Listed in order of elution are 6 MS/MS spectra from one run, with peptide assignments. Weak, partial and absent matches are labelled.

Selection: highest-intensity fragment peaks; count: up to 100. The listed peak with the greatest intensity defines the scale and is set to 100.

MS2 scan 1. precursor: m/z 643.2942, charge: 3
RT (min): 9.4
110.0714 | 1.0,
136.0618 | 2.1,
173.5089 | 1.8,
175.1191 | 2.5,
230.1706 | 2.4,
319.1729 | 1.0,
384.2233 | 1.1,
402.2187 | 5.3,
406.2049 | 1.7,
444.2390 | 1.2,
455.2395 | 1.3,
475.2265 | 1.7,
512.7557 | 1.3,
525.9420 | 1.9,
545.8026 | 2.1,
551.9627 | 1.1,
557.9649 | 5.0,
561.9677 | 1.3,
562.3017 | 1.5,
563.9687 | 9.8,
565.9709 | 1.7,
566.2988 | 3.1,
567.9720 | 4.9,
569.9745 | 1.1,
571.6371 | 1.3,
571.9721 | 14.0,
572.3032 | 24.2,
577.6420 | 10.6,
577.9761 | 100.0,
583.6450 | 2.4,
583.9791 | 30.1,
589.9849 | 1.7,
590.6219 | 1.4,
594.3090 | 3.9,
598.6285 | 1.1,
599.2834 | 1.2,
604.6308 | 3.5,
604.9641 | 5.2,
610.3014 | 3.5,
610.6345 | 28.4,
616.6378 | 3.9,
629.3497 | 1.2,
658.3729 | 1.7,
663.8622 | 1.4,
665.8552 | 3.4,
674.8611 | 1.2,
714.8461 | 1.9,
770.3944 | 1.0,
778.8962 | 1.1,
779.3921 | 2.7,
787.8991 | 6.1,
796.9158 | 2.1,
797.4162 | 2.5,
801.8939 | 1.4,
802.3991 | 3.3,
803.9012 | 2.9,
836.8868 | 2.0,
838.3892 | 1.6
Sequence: (tmt)-GDSK(tmt)GS(ph)RES(ph)SGSR (45%); alternatively (tmt)-GDS(ph)K(tmt)GSRES(ph)SGSR (35%)
Explained peaks, assuming the first: 175.1191 y1 | 319.1729 y3 | 406.2049 y4 | 402.2187 b2 | 475.2265 y5-H3PO4 | 714.8461 y11-H3PO4^2 | 629.3497 b8-H3PO4^2 | 610.6345 p-H3PO4^3 | 230.1706 cleaved tag

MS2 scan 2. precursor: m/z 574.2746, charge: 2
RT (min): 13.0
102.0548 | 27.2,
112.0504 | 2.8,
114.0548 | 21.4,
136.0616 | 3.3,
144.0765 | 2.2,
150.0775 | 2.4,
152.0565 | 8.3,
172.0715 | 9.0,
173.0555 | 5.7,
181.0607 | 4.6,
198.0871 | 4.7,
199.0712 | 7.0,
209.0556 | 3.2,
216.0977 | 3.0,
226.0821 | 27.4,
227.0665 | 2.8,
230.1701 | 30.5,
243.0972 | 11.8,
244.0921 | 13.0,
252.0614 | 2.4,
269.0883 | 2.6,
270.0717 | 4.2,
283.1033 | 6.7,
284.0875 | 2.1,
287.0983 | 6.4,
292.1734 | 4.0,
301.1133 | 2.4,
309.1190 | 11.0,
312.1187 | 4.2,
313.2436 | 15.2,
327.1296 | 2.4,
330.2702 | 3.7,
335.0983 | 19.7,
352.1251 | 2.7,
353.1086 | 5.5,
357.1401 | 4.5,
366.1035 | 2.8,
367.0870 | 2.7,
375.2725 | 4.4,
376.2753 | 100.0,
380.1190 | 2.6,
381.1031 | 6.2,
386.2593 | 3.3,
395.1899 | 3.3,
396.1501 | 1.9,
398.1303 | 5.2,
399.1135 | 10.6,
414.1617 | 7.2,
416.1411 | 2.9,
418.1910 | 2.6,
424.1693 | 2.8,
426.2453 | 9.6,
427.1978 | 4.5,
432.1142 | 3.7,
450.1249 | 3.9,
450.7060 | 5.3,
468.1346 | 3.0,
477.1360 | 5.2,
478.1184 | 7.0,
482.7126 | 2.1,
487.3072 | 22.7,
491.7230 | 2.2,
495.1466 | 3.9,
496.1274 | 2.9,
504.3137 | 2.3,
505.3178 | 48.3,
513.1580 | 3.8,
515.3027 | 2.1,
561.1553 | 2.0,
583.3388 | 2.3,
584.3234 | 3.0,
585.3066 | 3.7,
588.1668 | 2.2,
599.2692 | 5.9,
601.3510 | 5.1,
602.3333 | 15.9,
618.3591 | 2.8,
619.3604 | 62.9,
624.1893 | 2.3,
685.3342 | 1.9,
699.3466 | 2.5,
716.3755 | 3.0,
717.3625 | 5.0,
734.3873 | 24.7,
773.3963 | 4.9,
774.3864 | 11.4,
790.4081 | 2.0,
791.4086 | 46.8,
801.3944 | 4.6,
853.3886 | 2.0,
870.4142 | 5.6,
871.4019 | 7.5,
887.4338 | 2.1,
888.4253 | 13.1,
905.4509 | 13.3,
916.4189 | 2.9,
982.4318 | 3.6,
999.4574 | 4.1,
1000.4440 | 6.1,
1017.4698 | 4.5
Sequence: (ac)-AENGDNEK(tmt) (99%)
Explained peaks: 376.2753 y1 | 505.3178 y2 | 619.3604 y3 | 734.3873 y4 | 791.4086 y5 | 905.4509 y6 | 114.0548 b1 | 243.0972 b2 | 357.1401 b3 | 414.1617 b4 | 487.3072 y2-H2O | 601.3510 y3-H2O | 602.3333 y3-NH3 | 716.3755 y4-H2O | 717.3625 y4-NH3 | 773.3963 y5-H2O | 774.3864 y5-NH3 | 887.4338 y6-H2O | 888.4253 y6-NH3 | 1017.4698 y7-NH3 | 396.1501 b4-H2O | 144.0765 int NG-CO | 172.0715 int NG | 173.0555 int GD | 216.0977 int EN-CO | 226.0821 int EN-H2O | 244.0921 int EN | 283.1033 int ENG-H2O | 287.0983 int NGD | 301.1133 int ENG | 416.1411 int ENGD | 102.0548 imm(E) | 230.1701 cleaved tag

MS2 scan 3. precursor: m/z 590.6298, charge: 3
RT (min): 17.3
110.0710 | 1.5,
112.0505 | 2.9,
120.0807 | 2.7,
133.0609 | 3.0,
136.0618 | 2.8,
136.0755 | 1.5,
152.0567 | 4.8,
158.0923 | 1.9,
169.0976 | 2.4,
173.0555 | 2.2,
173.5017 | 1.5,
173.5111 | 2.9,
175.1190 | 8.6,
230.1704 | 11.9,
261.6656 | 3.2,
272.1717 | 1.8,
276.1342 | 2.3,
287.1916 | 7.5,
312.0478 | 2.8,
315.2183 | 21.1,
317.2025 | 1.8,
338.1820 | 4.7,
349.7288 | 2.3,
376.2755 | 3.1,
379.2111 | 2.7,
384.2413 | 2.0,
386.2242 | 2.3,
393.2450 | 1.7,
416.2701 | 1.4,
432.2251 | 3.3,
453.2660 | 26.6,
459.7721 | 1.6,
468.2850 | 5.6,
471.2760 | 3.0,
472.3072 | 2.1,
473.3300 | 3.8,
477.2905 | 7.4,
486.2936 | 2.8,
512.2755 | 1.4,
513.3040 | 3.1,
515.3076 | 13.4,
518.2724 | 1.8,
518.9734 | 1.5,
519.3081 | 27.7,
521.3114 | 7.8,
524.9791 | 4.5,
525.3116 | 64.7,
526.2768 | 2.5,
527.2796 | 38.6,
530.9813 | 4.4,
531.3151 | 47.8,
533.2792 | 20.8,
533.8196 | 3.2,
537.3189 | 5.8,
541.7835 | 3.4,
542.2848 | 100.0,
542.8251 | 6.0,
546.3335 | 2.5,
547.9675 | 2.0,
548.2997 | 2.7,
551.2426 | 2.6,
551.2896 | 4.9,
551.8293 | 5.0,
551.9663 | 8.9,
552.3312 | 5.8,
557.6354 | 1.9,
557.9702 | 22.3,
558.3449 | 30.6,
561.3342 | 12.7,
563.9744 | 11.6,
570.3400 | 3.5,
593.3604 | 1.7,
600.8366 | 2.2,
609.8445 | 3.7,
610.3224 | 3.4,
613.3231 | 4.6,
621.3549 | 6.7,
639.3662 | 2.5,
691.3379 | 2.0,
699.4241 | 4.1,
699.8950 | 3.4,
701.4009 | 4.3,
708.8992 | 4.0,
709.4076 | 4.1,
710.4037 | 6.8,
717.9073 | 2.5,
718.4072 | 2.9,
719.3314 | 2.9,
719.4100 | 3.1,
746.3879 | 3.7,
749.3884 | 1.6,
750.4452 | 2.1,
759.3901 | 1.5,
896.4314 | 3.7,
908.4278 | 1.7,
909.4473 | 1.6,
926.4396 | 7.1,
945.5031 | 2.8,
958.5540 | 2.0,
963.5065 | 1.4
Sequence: (tmt)-GPS(ph)PAPASS(ph)PK(tmt)R (90%); alternatively (tmt)-GPS(ph)PAPAS(ph)SPK(tmt)R (5%)
Explained peaks, assuming the first: 175.1190 y1 | 315.2183 y3^2 | 526.2768 y7^2 | 610.3224 y9^2 | 287.1916 b1 | 384.2413 b2 | 551.2426 b3 | 719.3314 b5 | 158.0923 y1-NH3 | 349.7288 y4-H3PO4^2 | 393.2450 y5-H3PO4^2 | 477.2905 y7-H3PO4^2 | 561.3342 y9-H3PO4^2 | 453.2660 b3-H3PO4 | 621.3549 b5-H3PO4 | 718.4072 b6-H3PO4 | 691.3379 a5 | 557.9702 p-H3PO4^3 | 230.1704 cleaved tag

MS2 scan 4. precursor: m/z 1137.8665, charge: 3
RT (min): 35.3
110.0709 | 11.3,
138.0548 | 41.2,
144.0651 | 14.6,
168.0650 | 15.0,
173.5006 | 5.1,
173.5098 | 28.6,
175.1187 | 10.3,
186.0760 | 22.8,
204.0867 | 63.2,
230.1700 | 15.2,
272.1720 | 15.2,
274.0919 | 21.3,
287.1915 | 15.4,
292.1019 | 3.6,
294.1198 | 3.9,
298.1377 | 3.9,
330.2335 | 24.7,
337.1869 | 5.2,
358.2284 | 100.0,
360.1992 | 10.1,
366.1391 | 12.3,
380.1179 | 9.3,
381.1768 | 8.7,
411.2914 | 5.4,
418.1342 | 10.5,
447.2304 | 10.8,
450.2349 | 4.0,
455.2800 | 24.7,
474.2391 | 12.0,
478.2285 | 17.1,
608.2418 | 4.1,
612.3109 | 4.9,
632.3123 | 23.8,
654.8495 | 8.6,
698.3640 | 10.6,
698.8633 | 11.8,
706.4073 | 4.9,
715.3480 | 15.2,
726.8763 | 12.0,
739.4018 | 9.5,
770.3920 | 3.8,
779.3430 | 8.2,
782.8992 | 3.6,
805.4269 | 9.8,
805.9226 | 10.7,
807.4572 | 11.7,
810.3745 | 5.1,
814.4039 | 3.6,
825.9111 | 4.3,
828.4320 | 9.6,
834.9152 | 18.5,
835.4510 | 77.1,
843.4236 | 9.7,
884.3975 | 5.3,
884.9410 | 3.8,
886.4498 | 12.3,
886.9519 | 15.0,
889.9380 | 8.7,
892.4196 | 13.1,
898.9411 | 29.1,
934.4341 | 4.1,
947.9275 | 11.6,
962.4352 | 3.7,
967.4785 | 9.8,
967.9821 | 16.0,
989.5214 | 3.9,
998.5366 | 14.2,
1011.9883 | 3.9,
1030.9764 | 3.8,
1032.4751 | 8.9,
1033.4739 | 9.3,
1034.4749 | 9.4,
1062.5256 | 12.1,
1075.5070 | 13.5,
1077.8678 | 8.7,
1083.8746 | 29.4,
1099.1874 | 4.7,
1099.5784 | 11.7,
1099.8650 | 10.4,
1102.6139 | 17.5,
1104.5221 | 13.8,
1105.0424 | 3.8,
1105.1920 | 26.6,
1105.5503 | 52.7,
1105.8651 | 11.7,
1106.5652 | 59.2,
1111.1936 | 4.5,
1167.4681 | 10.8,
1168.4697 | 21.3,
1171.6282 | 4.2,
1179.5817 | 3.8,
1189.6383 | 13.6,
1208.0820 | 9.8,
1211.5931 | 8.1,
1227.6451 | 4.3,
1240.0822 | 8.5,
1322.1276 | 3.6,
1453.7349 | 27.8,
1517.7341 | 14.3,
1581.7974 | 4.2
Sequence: (tmt)-GAPPPGEPGLSHS(ph)GSEQPEQTGLLM(ox)GGASGGAR (80%); alternatively (tmt)-GAPPPGEPGLS(ph)HSGSEQPEQTGLLM(ox)GGASGGAR (15%)
Explained peaks, assuming the first: 175.1187 y1 | 360.1992 y4 | 447.2304 y5 | 632.3123 y8 | 779.3430 y9 | 892.4196 y10 | 1062.5256 y12 | 1517.7341 y16 | 287.1915 b1 | 358.2284 b2 | 455.2800 b3 | 706.4073 b6 | 835.4510 b7 | 989.5214 b9 | 1102.6139 b10 | 1189.6383 b11 | 947.9275 b17^2 | 715.3480 y9-CH4SO | 828.4320 y10-CH4SO | 998.5366 y12-CH4SO | 1099.5784 y13-CH4SO | 1227.6451 y14-CH4SO | 1453.7349 y16-CH4SO | 1581.7974 y17-CH4SO | 814.4039 y17-H2O^2 | 1240.0822 y26-H3PO4^2 | 1171.6282 b11-H2O | 654.8495 b12-H2O^2 | 698.3640 b13-H3PO4^2 | 726.8763 b14-H3PO4^2 | 770.3920 b15-H3PO4^2 | 810.3745 b15-H2O^2 | 834.9152 b16-H3PO4^2 | 898.9411 b17-H3PO4^2 | 1011.9883 b19-H3PO4^2 | 1211.5931 b23-H3PO4^2 | 330.2335 a2 | 807.4572 a7 | 381.1768 int PPGE | 478.2285 int PPPGE | 110.0709 imm(H) | 230.1700 cleaved tag | 698.8633 b13-H3PO4^2 iso1

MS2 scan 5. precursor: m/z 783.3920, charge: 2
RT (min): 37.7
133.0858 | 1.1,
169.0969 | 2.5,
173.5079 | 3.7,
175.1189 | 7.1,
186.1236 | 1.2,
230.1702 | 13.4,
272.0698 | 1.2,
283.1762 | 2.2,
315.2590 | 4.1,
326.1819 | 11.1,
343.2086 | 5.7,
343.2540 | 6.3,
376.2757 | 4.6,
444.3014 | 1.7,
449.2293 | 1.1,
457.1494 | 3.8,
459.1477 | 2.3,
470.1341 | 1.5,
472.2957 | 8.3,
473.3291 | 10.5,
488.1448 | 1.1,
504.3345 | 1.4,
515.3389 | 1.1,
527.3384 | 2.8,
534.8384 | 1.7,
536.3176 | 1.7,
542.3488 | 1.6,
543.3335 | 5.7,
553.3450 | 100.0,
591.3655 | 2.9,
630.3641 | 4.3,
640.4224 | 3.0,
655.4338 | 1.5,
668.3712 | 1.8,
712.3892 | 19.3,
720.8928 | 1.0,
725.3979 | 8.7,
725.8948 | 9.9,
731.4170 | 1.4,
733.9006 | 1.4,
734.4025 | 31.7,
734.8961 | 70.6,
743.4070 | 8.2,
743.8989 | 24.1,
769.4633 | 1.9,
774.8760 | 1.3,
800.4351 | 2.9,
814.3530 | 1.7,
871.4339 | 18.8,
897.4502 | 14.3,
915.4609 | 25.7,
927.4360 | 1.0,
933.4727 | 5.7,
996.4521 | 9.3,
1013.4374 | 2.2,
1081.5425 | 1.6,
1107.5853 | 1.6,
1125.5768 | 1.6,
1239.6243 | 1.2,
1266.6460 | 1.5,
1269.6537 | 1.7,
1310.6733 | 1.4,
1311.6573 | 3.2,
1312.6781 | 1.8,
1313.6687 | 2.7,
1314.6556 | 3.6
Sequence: (tmt)-LEASTS(ph)DPLPAR (90%); alternatively (tmt)-LEAST(ph)SDPLPAR (5%)
Explained peaks, assuming the first: 175.1189 y1 | 343.2086 y3 | 553.3450 y5 | 668.3712 y6 | 343.2540 b1 | 472.2957 b2 | 543.3335 b3 | 630.3641 b4 | 731.4170 b5 | 1013.4374 b7 | 326.1819 y3-NH3 | 536.3176 y5-NH3 | 800.4351 b6-H3PO4 | 915.4609 b7-H3PO4 | 315.2590 a1 | 444.3014 a2 | 515.3389 a3 | 734.4025 p-H3PO4^2 | 774.8760 p-NH3^2 | 169.0969 int PA | 230.1702 cleaved tag

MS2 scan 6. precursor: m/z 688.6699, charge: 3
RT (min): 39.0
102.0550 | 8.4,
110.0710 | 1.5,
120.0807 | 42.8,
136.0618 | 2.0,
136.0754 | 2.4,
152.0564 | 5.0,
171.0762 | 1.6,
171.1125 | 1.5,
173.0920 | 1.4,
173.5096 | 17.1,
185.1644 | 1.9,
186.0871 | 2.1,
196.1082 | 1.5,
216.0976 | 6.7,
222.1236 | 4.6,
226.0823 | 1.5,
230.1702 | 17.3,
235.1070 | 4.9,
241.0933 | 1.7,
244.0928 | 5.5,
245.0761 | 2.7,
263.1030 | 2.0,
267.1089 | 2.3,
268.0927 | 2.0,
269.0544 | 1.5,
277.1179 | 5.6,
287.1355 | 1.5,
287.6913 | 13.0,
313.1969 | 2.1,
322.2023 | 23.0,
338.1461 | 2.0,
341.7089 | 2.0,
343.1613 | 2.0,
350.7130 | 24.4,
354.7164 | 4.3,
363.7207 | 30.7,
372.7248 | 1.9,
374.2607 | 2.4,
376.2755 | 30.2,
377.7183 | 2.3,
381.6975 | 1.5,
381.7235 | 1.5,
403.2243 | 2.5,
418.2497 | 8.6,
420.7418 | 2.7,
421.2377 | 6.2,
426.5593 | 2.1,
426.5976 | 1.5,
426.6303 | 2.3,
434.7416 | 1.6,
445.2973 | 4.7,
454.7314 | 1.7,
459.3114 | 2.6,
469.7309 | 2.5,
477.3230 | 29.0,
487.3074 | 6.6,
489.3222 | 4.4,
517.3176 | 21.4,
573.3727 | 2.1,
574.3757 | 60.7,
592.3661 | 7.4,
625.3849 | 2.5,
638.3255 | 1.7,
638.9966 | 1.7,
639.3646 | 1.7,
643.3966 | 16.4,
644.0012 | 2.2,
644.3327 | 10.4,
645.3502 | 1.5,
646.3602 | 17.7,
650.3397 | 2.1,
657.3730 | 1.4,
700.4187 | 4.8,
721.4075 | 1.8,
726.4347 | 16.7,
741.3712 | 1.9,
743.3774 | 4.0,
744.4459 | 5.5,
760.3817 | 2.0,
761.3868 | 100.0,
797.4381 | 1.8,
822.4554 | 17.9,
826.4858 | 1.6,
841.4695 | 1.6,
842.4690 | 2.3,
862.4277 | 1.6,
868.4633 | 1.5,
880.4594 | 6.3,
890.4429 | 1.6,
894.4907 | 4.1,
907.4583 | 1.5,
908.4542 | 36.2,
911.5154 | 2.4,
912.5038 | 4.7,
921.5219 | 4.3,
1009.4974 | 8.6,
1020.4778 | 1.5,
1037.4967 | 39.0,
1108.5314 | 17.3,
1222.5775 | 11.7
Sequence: (tmt)-STVEDFEANTS(ph)PTK(tmt) (99%)
Explained peaks: 376.2755 y1 | 477.3230 y2 | 574.3757 y3 | 287.6913 y3^2 | 741.3712 y4 | 418.2497 b2 | 517.3176 b3 | 646.3602 b4 | 761.3868 b5 | 908.4542 b6 | 1037.4967 b7 | 1108.5314 b8 | 1222.5775 b9 | 459.3114 y2-H2O | 643.3966 y4-H3PO4 | 322.2023 y4-H3PO4^2 | 744.4459 y5-H3PO4 | 372.7248 y5-H3PO4^2 | 469.7309 y6-H2O^2 | 1009.4974 y7-H2O | 743.3774 b5-H2O | 890.4429 b6-H2O | 489.3222 a3 | 880.4594 a6 | 186.0871 int AN | 216.0976 int NT | 235.1070 int DF-CO | 245.0761 int ED | 263.1030 int DF | 269.0544 int TS(ph) | 277.1179 int FE | 287.1355 int ANT | 102.0550 imm(E) | 120.0807 imm(F) | 230.1702 cleaved tag

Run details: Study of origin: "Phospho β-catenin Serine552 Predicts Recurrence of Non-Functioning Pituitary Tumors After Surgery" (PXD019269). The sample was obtained from Homo sapiens. Conditions of this sample: material: pituitary tumour tissue; clinical group: non-functioning pituitary tumour; extract: TiO2 phosphopeptide enrichment; tmt channels: non-invasive/non-recurrent (126), invasive (127, 129), recurrent (130); fraction: bRPLC fraction 8. The proteins underwent trypsin digestion. Spectra were recorded on LTQ Orbitrap using HCD fragmentation.